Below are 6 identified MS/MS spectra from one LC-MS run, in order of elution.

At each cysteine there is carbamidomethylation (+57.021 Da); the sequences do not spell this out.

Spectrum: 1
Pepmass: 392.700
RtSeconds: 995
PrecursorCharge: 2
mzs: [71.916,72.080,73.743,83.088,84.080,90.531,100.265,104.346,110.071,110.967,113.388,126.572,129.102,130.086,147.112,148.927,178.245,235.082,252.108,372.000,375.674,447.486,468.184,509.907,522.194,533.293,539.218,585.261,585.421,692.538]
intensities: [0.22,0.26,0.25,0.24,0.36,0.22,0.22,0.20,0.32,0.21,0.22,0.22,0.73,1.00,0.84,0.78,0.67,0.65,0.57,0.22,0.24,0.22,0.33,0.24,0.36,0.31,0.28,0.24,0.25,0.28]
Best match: NHTDAVK, 98%
Elemental formula: C32H53N11O12
Labelled peaks: 72.080 immonium V, 84.080 immonium K-NH3, 110.071 immonium H, 129.102 y1-H2O, 130.086 y1-NH3, 147.112 y1, 235.082 b2-NH3, 252.108 b2, 468.184 b4, 522.194 b5-NH3, 533.293 y5, 539.218 b5

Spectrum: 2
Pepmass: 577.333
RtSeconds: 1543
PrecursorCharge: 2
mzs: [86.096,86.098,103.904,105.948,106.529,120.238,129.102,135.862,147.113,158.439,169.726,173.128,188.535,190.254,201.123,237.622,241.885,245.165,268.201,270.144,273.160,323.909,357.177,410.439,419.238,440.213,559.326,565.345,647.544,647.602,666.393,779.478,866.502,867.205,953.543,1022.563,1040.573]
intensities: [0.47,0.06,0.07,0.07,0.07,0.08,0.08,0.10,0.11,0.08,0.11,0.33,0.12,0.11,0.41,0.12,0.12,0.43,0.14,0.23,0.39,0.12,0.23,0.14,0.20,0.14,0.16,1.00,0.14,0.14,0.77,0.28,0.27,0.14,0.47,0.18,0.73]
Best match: ISSSLTPAHIK, 99%
Elemental formula: C51H88N14O16
Labelled peaks: 86.096 immonium L/I, 129.102 y1-H2O, 147.113 y1, 173.128 a2, 201.123 b2, 270.144 b3-H2O, 357.177 b4-H2O, 419.238 internal PAHI, 565.345 y5, 666.393 y6, 779.478 y7, 866.502 y8, 953.543 y9, 1022.563 y10-H2O, 1040.573 y10

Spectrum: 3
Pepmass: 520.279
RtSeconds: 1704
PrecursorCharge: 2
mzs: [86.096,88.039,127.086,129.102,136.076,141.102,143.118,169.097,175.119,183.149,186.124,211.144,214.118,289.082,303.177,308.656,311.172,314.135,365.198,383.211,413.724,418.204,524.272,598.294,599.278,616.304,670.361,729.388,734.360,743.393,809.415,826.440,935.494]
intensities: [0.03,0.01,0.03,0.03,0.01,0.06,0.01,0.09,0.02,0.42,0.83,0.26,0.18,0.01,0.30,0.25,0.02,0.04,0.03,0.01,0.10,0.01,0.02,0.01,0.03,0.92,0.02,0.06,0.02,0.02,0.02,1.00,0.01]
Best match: NVPLPTDQR, 99%
Elemental formula: C44H74N14O15
Labelled peaks: 86.096 immonium L/I, 88.039 immonium D, 175.119 y1, 183.149 internal PL-CO, 186.124 a2, 211.144 internal PL, 214.118 b2, 303.177 y2, 308.656 y5²⁺, 311.172 b3, 314.135 internal PTD, 365.198 y6²⁺, 413.724 y7²⁺, 418.204 y3, 524.272 internal PLPTD, 598.294 y5-H2O, 599.278 y5-NH3, 616.304 y5, 729.388 y6, 809.415 y7-NH3, 826.440 y7

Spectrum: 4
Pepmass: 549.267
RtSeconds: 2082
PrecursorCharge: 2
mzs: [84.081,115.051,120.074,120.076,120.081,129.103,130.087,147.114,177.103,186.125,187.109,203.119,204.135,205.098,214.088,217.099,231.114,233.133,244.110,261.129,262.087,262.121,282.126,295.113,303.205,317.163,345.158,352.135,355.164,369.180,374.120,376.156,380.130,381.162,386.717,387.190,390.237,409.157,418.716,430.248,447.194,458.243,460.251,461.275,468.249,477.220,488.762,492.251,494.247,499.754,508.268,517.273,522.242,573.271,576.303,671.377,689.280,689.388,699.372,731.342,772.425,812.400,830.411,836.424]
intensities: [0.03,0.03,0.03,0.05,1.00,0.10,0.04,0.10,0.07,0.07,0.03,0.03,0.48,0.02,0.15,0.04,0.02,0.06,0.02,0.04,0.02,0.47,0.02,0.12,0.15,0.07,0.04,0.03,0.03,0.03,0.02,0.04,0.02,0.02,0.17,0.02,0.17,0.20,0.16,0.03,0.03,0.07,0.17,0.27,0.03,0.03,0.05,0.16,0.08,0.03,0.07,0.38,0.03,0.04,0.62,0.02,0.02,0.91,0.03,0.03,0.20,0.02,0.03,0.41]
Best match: GGFM[+15.9949]LDASVGK, 99%
Elemental formula: C47H76N12O16S
Labelled peaks: 84.081 immonium K-NH3, 115.051 b2, 120.081 immonium F, 129.103 y1-H2O, 130.087 y1-NH3, 147.114 y1, 177.103 internal GF-CO, 186.125 y2-H2O, 187.109 y2-NH3, 204.135 y2, 205.098 internal GF, 233.133 internal M[+15.9949]L-CO, 244.110 b3-H2O, 261.129 internal M[+15.9949]L, 262.121 b3, 295.113 internal FM[+15.9949], 303.205 y3, 345.158 b4-CH4SO, 352.135 internal GFM[+15.9949], 376.156 internal M[+15.9949]LD, 381.162 a4, 386.717 y8-CH4SO²⁺, 387.190 internal LDAS, 390.237 y4, 409.157 b4, 418.716 y8²⁺, 447.194 internal M[+15.9949]LDA, 458.243 b5-CH4SO, 460.251 y9-CH4SO²⁺, 461.275 y5, 492.251 y9²⁺, 494.247 a5, 517.273 parent-CH4SO²⁺, 522.242 b5, 573.271 b6-CH4SO, 576.303 y6, 671.377 y7-H2O, 689.388 y7, 731.342 b8-CH4SO, 772.425 y8-CH4SO, 830.411 b9-CH4SO, 836.424 y8

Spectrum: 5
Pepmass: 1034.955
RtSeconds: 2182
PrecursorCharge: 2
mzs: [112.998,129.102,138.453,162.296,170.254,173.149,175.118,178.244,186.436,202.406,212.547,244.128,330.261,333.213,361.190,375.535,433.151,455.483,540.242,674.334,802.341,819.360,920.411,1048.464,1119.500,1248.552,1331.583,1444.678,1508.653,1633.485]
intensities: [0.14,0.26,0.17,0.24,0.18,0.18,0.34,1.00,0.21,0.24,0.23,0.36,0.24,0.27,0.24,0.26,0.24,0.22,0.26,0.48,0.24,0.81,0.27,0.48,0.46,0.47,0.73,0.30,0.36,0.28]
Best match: MWDKLM[+15.9949]EAGATPCGLGCR, 99%
Elemental formula: C85H137N25O27S4; Organism: Prevotella intermedia
Labelled peaks: 175.118 y1, 244.128 internal DK, 433.151 b3, 674.334 b5, 802.341 y7-NH3, 819.360 y7, 920.411 y8, 1048.464 y10, 1119.500 y11, 1248.552 y12, 1331.583 y13-CH4SO, 1508.653 y14

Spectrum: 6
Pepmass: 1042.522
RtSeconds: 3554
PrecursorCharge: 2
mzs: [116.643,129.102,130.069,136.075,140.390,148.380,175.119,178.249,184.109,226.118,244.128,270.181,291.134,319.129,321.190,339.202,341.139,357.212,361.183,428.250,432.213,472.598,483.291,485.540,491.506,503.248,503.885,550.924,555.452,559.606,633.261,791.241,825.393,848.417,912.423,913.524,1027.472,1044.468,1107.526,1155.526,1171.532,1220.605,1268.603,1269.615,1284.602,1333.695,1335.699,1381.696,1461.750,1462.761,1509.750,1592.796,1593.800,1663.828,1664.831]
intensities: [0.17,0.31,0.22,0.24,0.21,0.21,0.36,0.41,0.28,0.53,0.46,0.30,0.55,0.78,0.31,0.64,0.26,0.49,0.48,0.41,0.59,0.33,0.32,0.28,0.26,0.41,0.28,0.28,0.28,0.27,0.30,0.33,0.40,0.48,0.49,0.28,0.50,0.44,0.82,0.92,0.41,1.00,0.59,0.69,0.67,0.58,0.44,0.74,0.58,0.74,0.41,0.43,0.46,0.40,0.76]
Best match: DKLAM[+15.9949]QIIQMAGMYLGER, 98%
Elemental formula: C89H150N24O27S3
Labelled peaks: 136.075 immonium Y, 175.119 y1, 226.118 b2-H2O, 244.128 b2, 339.202 b3-H2O, 357.212 b3, 361.183 y3, 428.250 b4, 483.291 internal QIIQ, 825.393 y7, 1027.472 y9, 1155.526 y10, 1268.603 y11, 1269.615 y11+i, 1381.696 y12, 1509.750 y13, 1592.796 y14-CH4SO, 1593.800 y14-CH4SO+i, 1663.828 y15-CH4SO, 1664.831 y15-CH4SO+i

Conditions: This one is from Prevotella intermedia ATCC 25611 = DSM 20706. Sample conditions: strain: ATCC 25611. Protein digestion was performed with trypsin. The data come from Orbitrap Fusion Lumos.